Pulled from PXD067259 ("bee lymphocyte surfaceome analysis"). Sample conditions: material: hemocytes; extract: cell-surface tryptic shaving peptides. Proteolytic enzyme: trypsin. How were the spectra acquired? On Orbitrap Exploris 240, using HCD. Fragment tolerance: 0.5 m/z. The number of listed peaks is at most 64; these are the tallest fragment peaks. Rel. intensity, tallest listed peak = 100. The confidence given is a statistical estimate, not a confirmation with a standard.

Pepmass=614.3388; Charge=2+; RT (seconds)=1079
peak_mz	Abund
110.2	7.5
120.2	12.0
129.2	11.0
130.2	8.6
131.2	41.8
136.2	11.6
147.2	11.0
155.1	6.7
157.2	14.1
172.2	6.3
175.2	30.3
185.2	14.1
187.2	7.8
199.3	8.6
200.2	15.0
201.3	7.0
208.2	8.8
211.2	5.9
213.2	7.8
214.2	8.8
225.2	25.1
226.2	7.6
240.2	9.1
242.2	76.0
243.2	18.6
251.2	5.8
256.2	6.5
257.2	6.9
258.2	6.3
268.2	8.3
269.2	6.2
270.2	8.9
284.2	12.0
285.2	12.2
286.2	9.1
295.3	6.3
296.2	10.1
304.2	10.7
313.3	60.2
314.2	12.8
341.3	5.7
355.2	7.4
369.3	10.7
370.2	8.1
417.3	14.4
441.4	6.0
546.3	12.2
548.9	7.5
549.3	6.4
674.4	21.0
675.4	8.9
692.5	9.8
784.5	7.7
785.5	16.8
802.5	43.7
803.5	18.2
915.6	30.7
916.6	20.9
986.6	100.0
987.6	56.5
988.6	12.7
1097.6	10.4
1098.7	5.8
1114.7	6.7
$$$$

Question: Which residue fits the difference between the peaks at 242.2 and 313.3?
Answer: Difference 71.1, in line with alanine (A) (residue mass 71.0).

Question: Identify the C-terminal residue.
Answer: R, arginine.

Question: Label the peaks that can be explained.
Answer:
175.2: y1
304.2: y2
417.3: y3
546.3: y4
674.4: y5
802.5: y6
915.6: y7
986.6: y8
1114.7: y9
242.2: b2
313.3: b3
157.2: y1-H2O
784.5: y6-H2O
785.5: y6-NH3
1097.6: y9-NH3
548.9: y9-H2O 2+
225.2: b2-NH3
295.3: b3-H2O
296.2: b3-NH3
214.2: a2
285.2: a3
675.4: y5 isotope
803.5: y6 isotope
916.6: y7 isotope
987.6: y8 isotope
1098.7: y9-NH3 isotope

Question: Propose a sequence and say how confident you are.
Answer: IQAIQQEIER
How sure: confident, 99%

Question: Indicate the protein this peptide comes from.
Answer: NHP2-like protein 1 (102655272, A0A7M7GU88), residues 115 to 124.

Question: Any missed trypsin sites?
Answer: It has none.

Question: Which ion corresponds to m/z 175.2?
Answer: That peak, m/z 175.2, is y1: the last residue (R), charge 1+.